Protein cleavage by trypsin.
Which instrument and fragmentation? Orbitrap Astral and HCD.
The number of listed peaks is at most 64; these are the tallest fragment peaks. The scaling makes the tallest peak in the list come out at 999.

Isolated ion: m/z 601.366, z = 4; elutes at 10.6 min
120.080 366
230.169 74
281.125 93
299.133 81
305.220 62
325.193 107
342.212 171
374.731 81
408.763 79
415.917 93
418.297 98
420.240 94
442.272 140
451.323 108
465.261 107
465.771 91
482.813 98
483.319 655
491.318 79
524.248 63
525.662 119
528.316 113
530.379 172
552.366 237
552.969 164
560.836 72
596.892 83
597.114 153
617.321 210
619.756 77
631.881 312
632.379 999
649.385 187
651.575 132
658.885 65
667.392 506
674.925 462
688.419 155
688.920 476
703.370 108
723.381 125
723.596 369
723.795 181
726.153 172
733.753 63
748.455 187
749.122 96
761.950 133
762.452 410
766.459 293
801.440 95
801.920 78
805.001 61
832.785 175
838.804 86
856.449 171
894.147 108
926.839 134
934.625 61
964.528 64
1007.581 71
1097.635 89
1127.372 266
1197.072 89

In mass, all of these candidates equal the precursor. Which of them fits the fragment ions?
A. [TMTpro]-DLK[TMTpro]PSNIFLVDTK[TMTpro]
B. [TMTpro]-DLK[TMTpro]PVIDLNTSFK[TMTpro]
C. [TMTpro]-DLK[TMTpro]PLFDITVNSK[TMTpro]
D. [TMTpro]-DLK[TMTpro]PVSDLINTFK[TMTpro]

Choice A, [TMTpro]-DLK[TMTpro]PSNIFLVDTK[TMTpro]. Ion types: b and y; matched: 9 for A, 3 for B, 3 for C and 3 for D.

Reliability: confident
Fragment assignments:
immonium F: 120.080
int PSN-H2O: 281.125
int PSN: 299.133
y3-H2O 2+: 325.193
y4-H2O 2+: 374.731
b1: 420.240
y1: 451.323
b3 2+: 483.319
y2: 552.366
prec-NH3 4+: 597.114
b6 2+: 632.379
y3-H2O: 649.385
y3: 667.392
b7 2+: 688.920
y4-H2O: 748.455
b8 2+: 762.452
y4: 766.459